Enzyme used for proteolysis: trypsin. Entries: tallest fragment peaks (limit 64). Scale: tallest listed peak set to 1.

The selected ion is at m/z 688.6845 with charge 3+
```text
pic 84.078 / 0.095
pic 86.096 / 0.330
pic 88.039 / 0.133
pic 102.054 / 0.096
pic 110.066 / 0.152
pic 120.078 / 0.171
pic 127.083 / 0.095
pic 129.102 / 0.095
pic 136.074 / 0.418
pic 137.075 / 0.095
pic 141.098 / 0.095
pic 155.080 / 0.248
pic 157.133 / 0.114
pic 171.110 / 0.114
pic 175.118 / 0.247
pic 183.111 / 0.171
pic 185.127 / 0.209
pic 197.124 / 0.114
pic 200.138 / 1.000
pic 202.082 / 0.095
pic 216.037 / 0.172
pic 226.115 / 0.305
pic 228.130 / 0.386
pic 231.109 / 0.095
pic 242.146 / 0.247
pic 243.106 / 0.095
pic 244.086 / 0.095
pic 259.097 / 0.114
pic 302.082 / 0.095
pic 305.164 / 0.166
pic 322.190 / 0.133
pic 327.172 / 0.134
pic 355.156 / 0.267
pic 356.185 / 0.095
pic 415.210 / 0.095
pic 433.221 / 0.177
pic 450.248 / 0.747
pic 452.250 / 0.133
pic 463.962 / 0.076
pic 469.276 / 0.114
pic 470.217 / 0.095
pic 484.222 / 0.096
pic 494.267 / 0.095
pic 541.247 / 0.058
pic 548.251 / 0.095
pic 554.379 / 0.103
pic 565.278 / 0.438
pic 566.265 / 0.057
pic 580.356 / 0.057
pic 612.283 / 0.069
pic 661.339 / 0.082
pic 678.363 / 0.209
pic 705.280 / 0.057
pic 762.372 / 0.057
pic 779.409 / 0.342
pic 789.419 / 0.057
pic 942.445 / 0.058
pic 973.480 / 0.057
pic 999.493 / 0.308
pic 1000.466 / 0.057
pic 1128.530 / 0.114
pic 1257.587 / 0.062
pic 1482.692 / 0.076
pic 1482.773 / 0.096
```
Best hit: NIIAGLPGAEEGYTLDQFR (0.99)
Matched intensity: 74%; Cleavages seen: 13 of 18; Measured neutral mass: 2063.032 Da; Order taken from the database: N1-I2, I3-G5, P7-A9
Assignments:
86.096,Imm-L/I
88.039,Imm-D
102.054,Imm-E
120.078,Imm-F
136.074,Imm-Y
137.075,Imm-Y M+1
155.080,internal PG
157.133,internal IA-CO
171.110,internal GL
175.118,y1+
185.127,internal IA
200.138,a2+
226.115,internal PGA
228.130,b2+
242.146,internal IAG
259.097,internal EE
305.164,y2-NH3+
322.190,y2+
355.156,internal PGAE
433.221,y3-NH3+
450.248,y3+
452.250,b5-NH3+
469.276,b5+
548.251,y4-NH3+
565.278,y4+
661.339,y5-NH3+
678.363,y5+
762.372,y6-NH3+
779.409,y6+
942.445,y7+
999.493,y8+
1128.530,y9+
1257.587,y10+
1482.692,y13+
1482.773,b15-NH3+